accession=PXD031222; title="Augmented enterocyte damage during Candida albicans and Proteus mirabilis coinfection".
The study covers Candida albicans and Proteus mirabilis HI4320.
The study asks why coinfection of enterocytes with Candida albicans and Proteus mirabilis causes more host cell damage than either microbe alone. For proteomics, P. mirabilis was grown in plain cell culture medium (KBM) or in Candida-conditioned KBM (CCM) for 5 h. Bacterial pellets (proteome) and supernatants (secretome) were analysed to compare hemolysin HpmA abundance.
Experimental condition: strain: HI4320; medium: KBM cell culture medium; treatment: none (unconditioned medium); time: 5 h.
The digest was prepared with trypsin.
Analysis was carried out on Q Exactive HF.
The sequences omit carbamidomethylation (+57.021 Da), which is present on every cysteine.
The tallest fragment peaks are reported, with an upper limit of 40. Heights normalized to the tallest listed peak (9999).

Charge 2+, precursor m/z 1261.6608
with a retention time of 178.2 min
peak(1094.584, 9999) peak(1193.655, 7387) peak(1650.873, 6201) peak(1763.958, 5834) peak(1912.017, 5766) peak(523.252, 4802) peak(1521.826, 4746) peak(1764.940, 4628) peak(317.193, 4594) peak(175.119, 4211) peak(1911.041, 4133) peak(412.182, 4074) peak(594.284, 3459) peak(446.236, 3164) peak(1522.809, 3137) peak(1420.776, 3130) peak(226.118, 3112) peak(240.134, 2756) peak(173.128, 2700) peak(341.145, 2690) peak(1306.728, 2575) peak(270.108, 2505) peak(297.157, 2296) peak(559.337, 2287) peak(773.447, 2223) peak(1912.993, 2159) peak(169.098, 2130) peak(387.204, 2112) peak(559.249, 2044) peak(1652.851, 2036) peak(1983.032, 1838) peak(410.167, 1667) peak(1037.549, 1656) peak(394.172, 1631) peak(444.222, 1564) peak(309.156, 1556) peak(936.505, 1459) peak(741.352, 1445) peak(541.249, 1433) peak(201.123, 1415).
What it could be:
1) SIDGPAAFIETNIVGTYTLLEAAR: very high
Mods: none; Chemical formula: C113H180N28O37; Mass error: +0.2 ppm; Explained intensity: 72%; Bonds covered: 15 of 23; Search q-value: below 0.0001; Protein match: dTDP-glucose 4,6-dehydratase (rffG, B4F1W1); Residues: 92-115; Species: Proteus mirabilis; Order not fixed by the main ion series: S1-I2, D3-A7, T18-L20
Matched peaks: y10 at 1094.58 | y11 at 1193.66 | y15 at 1650.87 | y16 at 1763.96 | b6-H2O at 523.25 | y14 at 1521.83 | y3 at 317.19 | y1 at 175.12 | y17 at 1911.04 | b7-H2O at 594.28 | y4 at 446.24 | y13 at 1420.78 | GPA internal at 226.12 | PAA internal at 240.13 | a2 at 173.13 | DGPA internal at 341.15 | y12 at 1306.73 | DGP internal at 270.11 | GPAA internal at 297.16 | y7 at 773.45 | PA internal at 169.10 | PAAF internal at 387.20 | y9 at 1037.55 | y8 at 936.51 | b8-H2O at 741.35 | b2 at 201.12